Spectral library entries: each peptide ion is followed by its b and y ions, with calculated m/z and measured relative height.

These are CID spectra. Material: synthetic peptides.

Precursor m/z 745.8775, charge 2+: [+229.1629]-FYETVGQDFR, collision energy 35
* 322.187|71.0 = y_2
* 377.239|9.0 = b_1
* 437.214|1.0 = y_3
* 540.302|7.0 = b_2
* 622.294|6.0 = y_5
* 669.345|19.0 = b_3
* 721.363|4.0 = y_6
* 770.392|13.0 = b_4
* 822.410|15.0 = y_7
* 869.461|18.0 = b_5
* 926.482|6.0 = b_6
* 951.453|7.0 = y_8
* 1054.541|7.0 = b_7
* 1114.516|14.0 = y_9
* 1169.568|100.0 = b_8
* 1316.636|4.0 = b_9

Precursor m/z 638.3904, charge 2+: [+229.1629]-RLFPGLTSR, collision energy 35
* 386.271|9.0 = b_1
* 389.216|1.0 = y_7²⁺
* 400.753|2.0 = b_5²⁺
* 445.758|1.0 = y_8²⁺
* 457.295|3.0 = b_6²⁺
* 499.355|4.0 = b_2
* 507.819|5.0 = b_7²⁺
* 533.304|1.0 = y_5
* 551.335|8.0 = b_8²⁺
* 630.357|100.0 = y_6
* 646.424|4.0 = b_3
* 777.425|6.0 = y_7
* 800.498|1.0 = b_5
* 890.509|17.0 = y_8
* 913.582|2.0 = b_6
* 1014.630|2.0 = b_7
* 1101.662|10.0 = b_8

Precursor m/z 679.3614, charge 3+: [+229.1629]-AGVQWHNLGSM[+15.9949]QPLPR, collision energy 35
* 272.172|5.8 = y_2
* 301.207|1.9 = b_1
* 358.229|1.9 = b_2
* 451.232|1.9 = y_8²⁺
* 454.751|34.6 = b_6²⁺
* 457.297|13.5 = b_3
* 482.309|17.3 = y_4
* 511.772|100.0 = b_7²⁺
* 564.795|1.9 = y_10²⁺
* 568.314|46.1 = b_8²⁺
* 585.356|30.8 = b_4
* 596.825|21.2 = b_9²⁺
* 610.367|9.6 = y_5
* 633.325|25.0 = y_11²⁺
* 640.341|5.8 = b_10²⁺
* 713.859|3.8 = b_11²⁺
* 726.364|13.5 = y_12²⁺
* 757.403|9.6 = y_6
* 771.435|40.4 = b_5
* 777.888|17.3 = b_12²⁺
* 790.394|3.8 = y_13²⁺
* 826.414|1.9 = b_13²⁺
* 839.928|3.8 = y_14²⁺
* 844.435|9.6 = y_7
* 868.438|5.8 = y_15²⁺
* 882.956|5.8 = b_14²⁺
* 901.456|46.1 = y_8
* 908.494|9.6 = b_6
* 931.483|7.7 = b_15²⁺
* 1014.540|23.1 = y_9
* 1022.537|1.9 = b_7
* 1128.583|25.0 = y_10
* 1265.642|1.9 = y_11

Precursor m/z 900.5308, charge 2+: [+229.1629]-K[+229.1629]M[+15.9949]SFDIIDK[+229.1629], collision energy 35
* 359.239|3.0 = y_4²⁺
* 376.276|100.0 = y_1
* 491.303|14.0 = y_2
* 542.299|7.0 = b_5²⁺
* 587.428|18.0 = b_1
* 598.841|2.0 = b_6²⁺
* 604.387|8.0 = y_3
* 655.383|2.0 = b_7²⁺
* 712.897|24.0 = b_8²⁺
* 717.471|72.0 = y_4
* 734.464|3.0 = b_2
* 821.496|16.0 = b_3
* 832.498|8.0 = y_5
* 968.564|4.0 = b_4
* 979.566|4.0 = y_6
* 1066.598|10.0 = y_7
* 1083.591|47.0 = b_5
* 1196.675|7.0 = b_6
* 1213.634|11.0 = y_8
* 1309.759|9.0 = b_7
* 1424.786|88.0 = b_8

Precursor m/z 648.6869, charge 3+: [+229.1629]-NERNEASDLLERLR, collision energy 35
* 222.656|4.0 = y_3²⁺
* 288.203|4.0 = y_2
* 315.182|3.0 = b_3²⁺
* 343.719|2.0 = y_5²⁺
* 344.213|2.0 = b_1
* 372.204|2.0 = b_4²⁺
* 400.261|23.0 = y_6²⁺
* 436.725|5.0 = b_5²⁺
* 444.304|4.0 = y_3
* 457.775|2.0 = y_7²⁺
* 472.243|4.0 = b_6²⁺
* 473.256|7.0 = b_2
* 501.291|2.0 = y_8²⁺
* 515.759|3.0 = b_7²⁺
* 536.809|12.0 = y_9²⁺
* 573.347|53.0 = y_4
* 601.330|1.0 = y_10²⁺
* 629.357|100.0 = b_3
* 658.352|2.0 = y_11²⁺
* 686.431|9.0 = y_5
* 736.402|7.0 = y_12²⁺
* 743.400|1.0 = b_4
* 750.878|14.0 = b_11²⁺
* 799.515|14.0 = y_6
* 800.924|7.0 = y_13²⁺
* 828.929|5.0 = b_12²⁺
* 872.442|6.0 = b_5
* 885.471|13.0 = b_13²⁺
* 1145.538|9.0 = b_8
* 1500.749|1.0 = b_11

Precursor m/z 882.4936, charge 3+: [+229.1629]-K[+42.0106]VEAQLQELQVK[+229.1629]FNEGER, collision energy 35
* 350.216|4.0 = b_4²⁺
* 361.183|19.0 = y_3
* 376.172|11.0 = y_6²⁺
* 400.276|55.0 = b_1
* 414.245|3.0 = b_5²⁺
* 470.787|6.0 = b_6²⁺
* 490.226|6.0 = y_4
* 499.344|23.0 = b_2
* 534.816|2.0 = b_7²⁺
* 554.801|5.0 = y_7²⁺
* 599.337|21.0 = b_8²⁺
* 604.269|18.0 = y_5
* 628.387|44.0 = b_3
* 655.880|1.0 = b_9²⁺
* 668.365|12.0 = y_9²⁺
* 699.424|24.0 = b_4
* 719.909|2.0 = b_10²⁺
* 724.907|58.0 = y_10²⁺
* 751.337|32.0 = y_6
* 769.443|5.0 = b_11²⁺
* 789.428|17.0 = y_11²⁺
* 827.482|73.0 = b_5
* 853.457|20.0 = y_12²⁺
* 909.999|18.0 = y_13²⁺
* 940.567|36.0 = b_6
* 948.072|30.0 = b_12²⁺
* 974.029|5.0 = y_14²⁺
* 1009.547|56.0 = y_15²⁺
* 1021.606|18.0 = b_13²⁺
* 1068.625|19.0 = b_7
* 1074.068|28.0 = y_16²⁺
* 1078.628|24.0 = b_14²⁺
* 1108.595|29.0 = y_7
* 1123.603|100.0 = y_17²⁺
* 1143.149|64.0 = b_15²⁺
* 1171.660|6.0 = b_16²⁺
* 1197.668|29.0 = b_8
* 1207.663|25.0 = y_8
* 1236.181|56.0 = b_17²⁺
* 1310.752|11.0 = b_9
* 1335.722|14.0 = y_9
* 1438.810|8.0 = b_10
* 1448.806|8.0 = y_10
* 1537.879|6.0 = b_11
* 1577.849|7.0 = y_11
* 1705.907|2.0 = y_12
* 1818.991|3.0 = y_13

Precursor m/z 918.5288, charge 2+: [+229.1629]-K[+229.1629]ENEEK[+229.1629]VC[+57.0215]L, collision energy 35
* 544.803|2.0 = b_5²⁺
* 560.797|2.0 = y_7²⁺
* 587.428|17.0 = b_1
* 716.471|18.0 = b_2
* 723.432|97.0 = b_6²⁺
* 748.459|28.0 = y_4
* 772.966|100.0 = b_7²⁺
* 830.514|18.0 = b_3
* 852.982|24.0 = b_8²⁺
* 877.501|19.0 = y_5
* 959.556|21.0 = b_4
* 1006.544|4.0 = y_6
* 1088.599|27.0 = b_5
* 1120.587|16.0 = y_7
* 1249.630|15.0 = y_8
* 1445.857|2.0 = b_6
* 1544.925|2.0 = b_7

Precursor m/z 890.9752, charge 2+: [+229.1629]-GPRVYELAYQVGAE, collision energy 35
* 375.187|3.0 = y_4
* 503.246|2.0 = y_5
* 522.806|2.0 = b_7²⁺
* 558.324|10.0 = b_8²⁺
* 639.414|8.0 = b_4
* 666.309|1.0 = y_6
* 703.885|100.0 = b_10²⁺
* 737.346|1.0 = y_7
* 747.883|1.0 = y_13²⁺
* 753.419|58.0 = b_11²⁺
* 781.930|57.0 = b_12²⁺
* 802.477|4.0 = b_5
* 817.449|44.0 = b_13²⁺
* 850.430|2.0 = y_8
* 931.520|5.0 = b_6
* 1044.604|7.0 = b_7
* 1115.641|11.0 = b_8
* 1278.704|10.0 = b_9
* 1406.763|9.0 = b_10
* 1505.831|3.0 = b_11

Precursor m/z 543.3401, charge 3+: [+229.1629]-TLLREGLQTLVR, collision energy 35
* 175.119|12.0 = y_1
* 274.187|3.0 = y_2
* 308.692|1.0 = y_5²⁺
* 331.218|4.0 = b_1
* 357.247|7.0 = b_4²⁺
* 387.271|5.0 = y_3
* 393.745|3.0 = y_7²⁺
* 421.768|9.0 = b_5²⁺
* 444.302|20.0 = b_2
* 450.279|7.0 = b_6²⁺
* 458.267|4.0 = y_8²⁺
* 488.319|18.0 = y_4
* 506.821|14.0 = b_7²⁺
* 536.317|3.0 = y_9²⁺
* 557.386|10.0 = b_3
* 570.851|9.0 = b_8²⁺
* 592.859|7.0 = y_10²⁺
* 616.378|16.0 = y_5
* 621.374|48.0 = b_9²⁺
* 649.401|13.0 = y_11²⁺
* 677.916|100.0 = b_10²⁺
* 713.487|12.0 = b_4
* 727.451|73.0 = b_11²⁺
* 729.462|4.0 = y_6
* 786.483|17.0 = y_7
* 915.526|11.0 = y_8
* 1354.826|2.0 = b_10

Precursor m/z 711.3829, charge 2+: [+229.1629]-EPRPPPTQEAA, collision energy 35
* 359.213|42.0 = b_1
* 403.740|1.0 = b_5²⁺
* 452.266|2.0 = b_6²⁺
* 456.266|2.0 = b_2
* 502.790|4.0 = b_7²⁺
* 566.819|21.0 = b_8²⁺
* 612.367|22.0 = b_3
* 616.294|5.0 = y_6
* 631.341|100.0 = b_9²⁺
* 666.859|70.0 = b_10²⁺
* 806.472|1.0 = b_5
* 810.399|28.0 = y_8
* 903.525|2.0 = b_6
* 1004.573|3.0 = b_7
* 1063.553|58.0 = y_10
* 1132.631|2.0 = b_8
* 1261.674|1.0 = b_9

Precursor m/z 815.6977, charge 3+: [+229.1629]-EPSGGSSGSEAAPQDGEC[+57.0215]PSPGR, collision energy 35
* 329.193|11.0 = y_3
* 337.158|1.0 = y_6²⁺
* 359.213|15.0 = b_1
* 416.225|4.0 = y_4
* 430.190|1.0 = y_8²⁺
* 456.266|3.0 = b_2
* 513.278|33.0 = y_5
* 543.298|13.0 = b_3
* 551.733|2.0 = y_10²⁺
* 600.319|100.0 = b_4
* 635.778|20.0 = y_12²⁺
* 657.341|10.0 = b_5
* 671.296|10.0 = y_13²⁺
* 673.309|27.0 = y_6
* 735.818|10.0 = y_14²⁺
* 744.373|12.0 = b_6
* 779.334|14.0 = y_15²⁺
* 802.351|3.0 = y_7
* 807.844|2.0 = y_16²⁺
* 831.405|5.0 = b_7
* 851.360|1.0 = y_17²⁺
* 859.373|6.0 = y_8
* 888.426|14.0 = b_8
* 894.876|1.0 = y_18²⁺
* 974.400|8.0 = y_9
* 975.458|5.0 = b_9
* 1102.458|1.0 = y_10
* 1104.501|7.0 = b_10
* 1175.538|13.0 = b_11
* 1199.511|55.0 = y_11
* 1246.575|63.0 = b_12
* 1270.548|8.0 = y_12
* 1341.585|2.0 = y_13
* 1471.686|2.0 = b_14

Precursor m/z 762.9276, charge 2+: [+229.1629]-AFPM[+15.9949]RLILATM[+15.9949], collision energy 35
* 267.101|14.3 = y_2
* 301.207|42.8 = b_1
* 448.276|57.1 = b_2
* 537.820|28.6 = b_7²⁺
* 594.362|42.8 = b_8²⁺
* 629.881|57.1 = b_9²⁺
* 677.390|28.6 = y_6
* 680.405|100.0 = b_10²⁺
* 692.364|42.8 = b_4
* 1074.633|28.6 = b_7
* 1077.579|42.8 = y_9
* 1187.717|28.6 = b_8
* 1224.648|14.3 = y_10
* 1258.754|28.6 = b_9